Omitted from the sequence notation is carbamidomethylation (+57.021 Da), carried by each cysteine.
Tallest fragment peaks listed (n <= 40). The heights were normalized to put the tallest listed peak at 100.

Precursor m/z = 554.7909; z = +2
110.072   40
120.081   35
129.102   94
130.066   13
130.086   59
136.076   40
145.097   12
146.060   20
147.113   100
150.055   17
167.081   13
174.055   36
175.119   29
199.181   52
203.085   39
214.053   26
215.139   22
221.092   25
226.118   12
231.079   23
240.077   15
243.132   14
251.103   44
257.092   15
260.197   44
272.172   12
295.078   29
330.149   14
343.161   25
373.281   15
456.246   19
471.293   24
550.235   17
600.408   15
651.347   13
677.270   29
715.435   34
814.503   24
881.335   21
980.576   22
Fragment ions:
147.113 → y1 +K
260.197 → y2 +I
373.281 → y3 +L
600.408 → y5 +VQ
715.435 → y6 +D
814.503 → y7 +V
295.078 → b2 +M[Oxidation]M[Oxidation]
129.102 → y1-18
130.086 → y1-17
231.079 → b2-64
330.149 → b3-64
343.161 → DVQ internal
456.246 → DVQL internal
Interpretation: M[Oxidation]M[Oxidation]VDVQLIK, 99%
Formula: C47H85N11O15S2
Calculated monoisotopic mass: 1107.5668 Da
Mass error: +0.4 ppm
Cleavages seen: 6 of 8
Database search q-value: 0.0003
Observed mass: 1107.567 Da

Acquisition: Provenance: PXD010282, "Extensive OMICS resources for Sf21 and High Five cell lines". The study covers Spodoptera frugiperda and Trichoplusia ni. Experimental condition: strain: Sf21; material: cells; extract: tryptic peptides, high pH reversed-phase prefractionated; method: MaxQuant Andromeda peak list, HCD FTMS. The protease used was trypsin. Multiply charged fragments may be listed at their singly charged m/z, since the data were charge-deconvoluted.